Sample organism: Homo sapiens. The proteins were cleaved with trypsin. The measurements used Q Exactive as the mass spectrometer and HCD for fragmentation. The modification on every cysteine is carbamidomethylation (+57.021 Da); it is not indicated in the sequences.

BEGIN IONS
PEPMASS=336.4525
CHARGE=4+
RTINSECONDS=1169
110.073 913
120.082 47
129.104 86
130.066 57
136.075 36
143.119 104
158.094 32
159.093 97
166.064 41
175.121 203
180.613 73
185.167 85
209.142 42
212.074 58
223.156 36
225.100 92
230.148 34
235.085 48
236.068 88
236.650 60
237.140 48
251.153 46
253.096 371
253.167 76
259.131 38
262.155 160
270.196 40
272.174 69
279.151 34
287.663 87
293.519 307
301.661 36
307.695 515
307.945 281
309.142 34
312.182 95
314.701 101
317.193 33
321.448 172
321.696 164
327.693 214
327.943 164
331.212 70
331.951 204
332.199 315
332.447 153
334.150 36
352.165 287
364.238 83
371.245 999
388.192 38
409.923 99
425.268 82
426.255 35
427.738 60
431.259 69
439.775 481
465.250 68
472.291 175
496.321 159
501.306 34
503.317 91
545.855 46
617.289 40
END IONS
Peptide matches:
1) DHVLHLRPLSR: 0.99
Modified residues: none; Elemental formula: C59H99N21O15; Calculated mass: 1341.7630 Da; Precursor error: +13.3 ppm; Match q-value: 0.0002; Protein's organism: Homo sapiens; Neutral mass: 1341.781 Da; Cleavage: one end was not made by the enzyme
Marked peaks: 110.073 imm(H) | 158.094 y1-NH3+ | 175.121 y1+ | 209.142 internal HV-CO | 223.156 internal LH-CO | 225.100 a2+ | 235.085 b2-H2O+ | 236.650 y4++ | 237.140 internal HV | 251.153 internal LH | 253.096 b2+ | 262.155 y2+ | 270.196 internal LR | 293.519 y7+++ | 301.661 b5++ | 307.695 y10++++ | 307.945 y10++++ M+1 | 314.701 y5++ | 331.212 y8+++ | 331.951 precursor-H2O++++ | 332.199 precursor-NH3++++ | 332.447 precursor-NH3++++ M+1 | 334.150 b3-H2O+ | 352.165 b3+ | 364.238 y9+++ | 371.245 y6++ | 409.923 y10+++ | 427.738 b7-NH3++ | 431.259 y7-NH3++ | 439.775 y7++ | 465.250 b4+ | 472.291 y4+ | 496.321 y8++ | 545.855 y9++